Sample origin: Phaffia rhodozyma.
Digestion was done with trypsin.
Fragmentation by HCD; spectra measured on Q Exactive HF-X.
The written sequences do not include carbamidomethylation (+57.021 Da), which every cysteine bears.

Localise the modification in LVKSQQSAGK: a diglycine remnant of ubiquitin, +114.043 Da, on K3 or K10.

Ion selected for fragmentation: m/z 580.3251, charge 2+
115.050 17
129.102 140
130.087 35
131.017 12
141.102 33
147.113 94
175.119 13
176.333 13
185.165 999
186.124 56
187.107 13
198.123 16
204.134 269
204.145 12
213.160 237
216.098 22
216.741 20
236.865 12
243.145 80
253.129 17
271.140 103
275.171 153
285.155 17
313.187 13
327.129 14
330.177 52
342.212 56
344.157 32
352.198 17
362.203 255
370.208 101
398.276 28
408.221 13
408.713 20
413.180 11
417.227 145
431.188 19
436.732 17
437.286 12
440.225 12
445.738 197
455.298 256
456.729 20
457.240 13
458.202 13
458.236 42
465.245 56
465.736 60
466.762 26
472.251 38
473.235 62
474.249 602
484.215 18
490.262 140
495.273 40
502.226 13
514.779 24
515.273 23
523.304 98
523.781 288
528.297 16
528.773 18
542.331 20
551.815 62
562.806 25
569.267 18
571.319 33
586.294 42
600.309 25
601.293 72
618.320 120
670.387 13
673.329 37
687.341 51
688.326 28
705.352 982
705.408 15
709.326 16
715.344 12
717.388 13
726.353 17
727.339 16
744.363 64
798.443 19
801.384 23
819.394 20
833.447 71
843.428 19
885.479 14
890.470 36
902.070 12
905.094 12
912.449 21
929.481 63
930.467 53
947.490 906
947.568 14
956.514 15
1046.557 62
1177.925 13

y2 at 204.134, b3 at 455.298 and y7 at 705.352: consistent with K3, not with K10. Modified at K3: LVK[GG]SQQSAGK.

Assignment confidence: 0.99
Interpreted peaks: 129.102 is y1-18; 130.087 is y1-17; 147.113 is y1; 185.165 is a2; 186.124 is y2-18; 187.107 is y2-17; 204.134 is y2; 213.160 is b2; 216.098 is internal SQ; 275.171 is y3; 330.177 is internal K[GG]S; 342.212 is internal VK[GG]; 344.157 is internal SQQ; 362.203 is y4; 431.188 is internal SQQS; 437.286 is b3-18; 440.225 is internal K[GG]SQ-18; 455.298 is b3; 458.236 is internal K[GG]SQ; 465.245 is y8-18^2; 465.736 is y8-17^2; 472.251 is y5-18; 473.235 is y5-17; 474.249 is y8^2; 490.262 is y5; 514.779 is y9-18^2; 515.273 is y9-17^2; 523.781 is y9^2; 542.331 is b4; 571.319 is parent-18^2; 586.294 is internal K[GG]SQQ; 600.309 is y6-18; 601.293 is y6-17; 618.320 is y6; 670.387 is b5; 687.341 is y7-18; 688.326 is y7-17; 705.352 is y7; 798.443 is b6; 885.479 is b7; 929.481 is y8-18; 930.467 is y8-17; 947.490 is y8; 956.514 is b8; 1046.557 is y9